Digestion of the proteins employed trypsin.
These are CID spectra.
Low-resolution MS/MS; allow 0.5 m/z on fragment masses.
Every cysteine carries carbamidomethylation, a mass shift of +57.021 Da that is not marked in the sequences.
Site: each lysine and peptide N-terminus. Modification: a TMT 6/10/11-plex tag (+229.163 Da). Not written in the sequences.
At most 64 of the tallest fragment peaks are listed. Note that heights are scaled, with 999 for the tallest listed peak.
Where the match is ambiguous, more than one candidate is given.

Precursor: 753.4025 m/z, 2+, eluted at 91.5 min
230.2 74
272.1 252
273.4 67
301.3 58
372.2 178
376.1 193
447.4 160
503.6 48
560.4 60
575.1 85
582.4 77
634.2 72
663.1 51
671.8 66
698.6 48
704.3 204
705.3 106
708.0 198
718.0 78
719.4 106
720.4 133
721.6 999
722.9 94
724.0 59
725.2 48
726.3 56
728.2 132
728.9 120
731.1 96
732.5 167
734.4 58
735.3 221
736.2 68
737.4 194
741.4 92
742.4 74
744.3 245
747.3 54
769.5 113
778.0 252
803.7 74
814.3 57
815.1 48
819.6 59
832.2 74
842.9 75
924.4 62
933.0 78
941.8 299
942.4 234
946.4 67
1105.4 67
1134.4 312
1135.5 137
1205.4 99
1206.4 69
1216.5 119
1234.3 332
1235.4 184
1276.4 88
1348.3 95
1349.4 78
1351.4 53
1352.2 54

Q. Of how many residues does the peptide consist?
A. 11 residues long.

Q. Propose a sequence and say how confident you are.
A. AAPLYCLSEPR
Posterior probability: 95%
Runners-up: n/a

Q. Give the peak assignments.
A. y2 = 272.1, b2 = 372.2, b4 = 582.4, y7 = 924.4, b8 = 1105.4, y9 = 1134.4, y9 iso1 = 1135.5, y10 = 1205.4, y10 iso1 = 1206.4, b9-H2O = 1216.5, b9 = 1234.3, b9 iso1 = 1235.4

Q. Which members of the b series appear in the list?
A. b2, b4, b8 and b9.